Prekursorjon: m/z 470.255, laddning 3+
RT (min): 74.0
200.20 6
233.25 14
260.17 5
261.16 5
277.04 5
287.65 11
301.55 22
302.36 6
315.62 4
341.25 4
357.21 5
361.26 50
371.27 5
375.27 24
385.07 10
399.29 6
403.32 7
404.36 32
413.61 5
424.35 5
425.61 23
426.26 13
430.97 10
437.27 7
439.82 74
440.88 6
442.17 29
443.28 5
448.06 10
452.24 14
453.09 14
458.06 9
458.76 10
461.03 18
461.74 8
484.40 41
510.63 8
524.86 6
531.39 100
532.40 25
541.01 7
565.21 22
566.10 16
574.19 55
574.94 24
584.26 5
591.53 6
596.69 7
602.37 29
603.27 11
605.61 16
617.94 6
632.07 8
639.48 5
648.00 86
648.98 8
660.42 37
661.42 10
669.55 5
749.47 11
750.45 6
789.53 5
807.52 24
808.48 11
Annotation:
b(2): 200.20
y(2): 260.17
y(3): 361.26
b(6)^2: 375.27
y(7)^2: 404.36
b(4)-18: 424.35
b(7)-18^2: 430.97
b(7)^2: 439.82
b(4): 442.17
b(4) iso1: 443.28
y(8)^2: 484.40
b(9)^2: 524.86
y(5): 531.39
y(5) iso1: 532.40
y(9)^2: 541.01
b(5): 602.37
b(5) iso1: 603.27
y(10)^2: 605.61
y(6): 660.42
y(6) iso1: 661.42
y(11)^2: 669.55
b(6): 749.47
b(6) iso1: 750.45
y(7)-18: 789.53
y(7): 807.52
y(7) iso1: 808.48
ID: AKELC[Carbamidomethyl]FEGITLK - very high
Modified residues: carbamidomethylation on C5
Chemical formula: C63H105N15O19S
Share of listed intensity explained: 54%
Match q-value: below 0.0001
Protein: Acetyltransferase, GNAT family protein (NWMN_2033, A0A0H3K9N4)
Location: 2-13
Neutral mass: 1407.743 Da

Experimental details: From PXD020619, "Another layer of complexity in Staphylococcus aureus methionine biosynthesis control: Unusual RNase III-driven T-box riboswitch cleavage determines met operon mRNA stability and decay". Taxonomy: Staphylococcus aureus subsp. aureus str. Newman. The sample: strain: Newman; material: cells; medium: chemically defined medium without methionine; treatment: methionine addition after methionine deprivation; dose: 10 mM methionine; time: 60 min after methionine addition; method: Orbitrap Elite, label-free. Digestion protease: trypsin. These are CID spectra. Fragment masses are of low resolution, good to about 0.5 m/z.